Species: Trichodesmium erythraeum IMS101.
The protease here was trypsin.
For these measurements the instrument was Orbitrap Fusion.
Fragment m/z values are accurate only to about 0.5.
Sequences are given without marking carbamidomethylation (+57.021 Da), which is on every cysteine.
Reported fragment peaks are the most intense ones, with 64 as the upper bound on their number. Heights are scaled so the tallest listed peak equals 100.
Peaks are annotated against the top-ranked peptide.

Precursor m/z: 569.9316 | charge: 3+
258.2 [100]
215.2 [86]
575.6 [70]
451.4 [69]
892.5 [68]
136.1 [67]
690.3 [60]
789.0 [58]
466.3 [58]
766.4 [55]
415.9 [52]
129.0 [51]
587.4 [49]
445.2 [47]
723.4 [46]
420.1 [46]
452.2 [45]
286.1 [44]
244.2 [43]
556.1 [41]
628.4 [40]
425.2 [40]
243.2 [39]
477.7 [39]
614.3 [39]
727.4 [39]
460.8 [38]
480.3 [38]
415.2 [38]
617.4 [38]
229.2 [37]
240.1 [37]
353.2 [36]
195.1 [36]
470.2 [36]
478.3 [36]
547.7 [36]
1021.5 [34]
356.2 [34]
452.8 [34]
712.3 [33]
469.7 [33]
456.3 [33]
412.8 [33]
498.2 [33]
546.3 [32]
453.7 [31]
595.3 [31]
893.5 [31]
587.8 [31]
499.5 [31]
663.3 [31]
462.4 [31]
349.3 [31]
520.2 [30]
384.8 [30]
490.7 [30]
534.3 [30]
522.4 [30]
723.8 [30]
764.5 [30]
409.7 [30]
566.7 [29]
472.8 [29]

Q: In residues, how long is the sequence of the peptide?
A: 14 amino acid residues.

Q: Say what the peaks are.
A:
* 534.3 = y4+
* 663.3 = y5+
* 764.5 = y6+
* 892.5 = y7+
* 1021.5 = y8+
* 575.6 = y9++
* 243.2 = b2+
* 356.2 = b3+
* 472.8 = b8++
* 587.8 = b10++
* 566.7 = y9-H2O++
* 215.2 = a2+
* 893.5 = y7+ M+1

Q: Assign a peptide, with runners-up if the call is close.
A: LEISDEEKTEEEEK
Reliability: near certain, 99%
Other contenders: none in contention